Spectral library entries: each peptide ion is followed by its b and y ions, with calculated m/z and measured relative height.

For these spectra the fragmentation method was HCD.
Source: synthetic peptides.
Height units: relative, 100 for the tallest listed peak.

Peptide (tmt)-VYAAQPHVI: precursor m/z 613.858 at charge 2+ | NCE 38
```text
• 132.10;1.0 "y1"
• 231.17;3.0 "y2"
• 329.24;11.0 "b1"
• 368.23;6.0 "y3"
• 465.28;8.0 "y4"
• 492.30;9.0 "b2"
• 498.78;26.0 "b7(2+)"
• 548.31;6.0 "b8(2+)"
• 563.34;35.0 "b3"
• 634.38;47.0 "b4"
• 762.43;100.0 "b5"
```

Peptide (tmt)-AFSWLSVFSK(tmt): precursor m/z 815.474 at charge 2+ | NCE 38
```text
• 301.21;100.0 "b1"
• 376.28;47.0 "y1"
• 448.28;65.0 "b2"
• 463.31;66.0 "y2"
• 535.31;73.0 "b3"
• 610.38;80.0 "y3"
• 709.44;32.0 "y4"
• 721.39;61.0 "b4"
• 796.48;85.0 "y5"
• 834.47;48.0 "b5"
• 909.56;39.0 "y6"
• 921.50;45.0 "b6"
• 1020.57;18.0 "b7"
• 1095.64;17.0 "y7"
• 1167.64;10.0 "b8"
• 1182.67;18.0 "y8"
• 1254.67;4.0 "b9"
• 1329.74;13.0 "y9"
```

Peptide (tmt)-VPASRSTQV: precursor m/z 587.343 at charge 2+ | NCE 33
```text
• 246.14;2.0 "y2"
• 329.24;77.0 "b1"
• 370.73;5.0 "b5(2+)"
• 414.25;2.0 "b6(2+)"
• 423.23;2.0 "y8(2+)"
• 464.77;2.0 "b7(2+)"
• 497.33;2.0 "b3"
• 528.80;8.0 "b8(2+)"
• 584.36;2.0 "b4"
• 677.36;1.0 "y6"
• 845.45;100.0 "y8"
```

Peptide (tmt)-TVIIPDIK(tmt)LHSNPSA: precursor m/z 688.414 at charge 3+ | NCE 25
```text
• 274.14;100.0 "y3"
• 388.18;23.1 "y4"
• 475.21;6.2 "y5"
• 543.37;15.4 "b3"
• 598.35;69.2 "y9(2+)"
• 612.27;20.0 "y6"
• 656.45;15.4 "b4"
• 669.94;36.9 "b8(2+)"
• 704.39;18.5 "y11(2+)"
• 725.36;15.4 "y7"
• 726.48;49.2 "b9(2+)"
• 795.01;73.9 "b10(2+)"
• 838.53;50.8 "b11(2+)"
• 868.53;29.2 "b6"
• 895.55;98.5 "b12(2+)"
```

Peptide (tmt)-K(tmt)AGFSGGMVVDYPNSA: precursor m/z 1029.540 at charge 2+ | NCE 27
```text
• 291.13;2.0 "y3"
• 388.18;55.0 "y4"
• 551.25;15.0 "y5"
• 587.43;4.0 "b1"
• 597.84;8.0 "b8(2+)"
• 647.37;19.0 "b9(2+)"
• 658.47;2.0 "b2"
• 666.27;1.0 "y6"
• 696.91;16.0 "b10(2+)"
• 754.42;100.0 "b11(2+)"
• 765.34;2.0 "y7"
• 835.95;48.0 "b12(2+)"
• 862.56;2.0 "b4"
• 884.48;4.0 "b13(2+)"
• 941.50;8.0 "b14(2+)"
• 949.59;2.0 "b5"
• 985.02;10.0 "b15(2+)"
• 1006.61;1.0 "b6"
• 1063.63;1.0 "b7"
• 1194.67;4.0 "b8"
• 1293.74;8.0 "b9"
• 1392.81;9.0 "b10"
• 1507.83;12.0 "b11"
• 1670.90;11.0 "b12"
```